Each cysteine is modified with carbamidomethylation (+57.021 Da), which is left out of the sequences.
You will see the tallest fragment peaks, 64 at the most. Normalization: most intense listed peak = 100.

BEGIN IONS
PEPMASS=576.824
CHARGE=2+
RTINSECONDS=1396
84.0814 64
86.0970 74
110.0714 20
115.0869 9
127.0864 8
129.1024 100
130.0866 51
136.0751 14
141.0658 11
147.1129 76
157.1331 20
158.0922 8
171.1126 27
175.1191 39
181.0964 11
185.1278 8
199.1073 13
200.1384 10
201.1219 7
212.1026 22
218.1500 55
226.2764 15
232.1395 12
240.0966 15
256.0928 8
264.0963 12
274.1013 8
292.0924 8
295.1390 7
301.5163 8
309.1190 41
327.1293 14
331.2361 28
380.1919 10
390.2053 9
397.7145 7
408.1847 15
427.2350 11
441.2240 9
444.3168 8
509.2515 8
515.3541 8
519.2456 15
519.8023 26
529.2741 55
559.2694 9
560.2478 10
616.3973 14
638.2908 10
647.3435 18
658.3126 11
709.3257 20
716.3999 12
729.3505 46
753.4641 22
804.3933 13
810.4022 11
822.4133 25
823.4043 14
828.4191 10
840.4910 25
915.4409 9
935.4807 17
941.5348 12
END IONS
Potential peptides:
#1 GGPTSHTAILAK | 99%
PTMs: none | Molecular formula: C50H85N15O16 | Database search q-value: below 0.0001 | Order not fixed by the main ion series: none
Fragment matches:
  84.08 immonium K-NH3
  86.10 immonium L/I
  110.07 immonium H
  129.10 y1-H2O
  130.09 y1-NH3
  147.11 y1
  157.13 int(AI-CO)
  171.11 int(PT-CO)
  181.10 int(PT-H2O)
  185.13 int(AI)
  199.11 int(PT)
  200.14 y2-H2O
  201.12 y2-NH3
  212.10 b3
  218.15 y2
  295.14 b4-H2O
  331.24 y3
  444.32 y4
  515.35 y5
  519.80 y10++
  616.40 y6
  638.29 b7
  709.33 b8
  753.46 y7
  804.39 b9-H2O
  822.41 b9
  840.49 y8
  935.48 b10
  941.53 y9

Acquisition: The sample analysed here came from Streptomyces peucetius subsp. caesius. Protease for the digest: trypsin. Fragmentation: HCD; instrument: Q Exactive HF.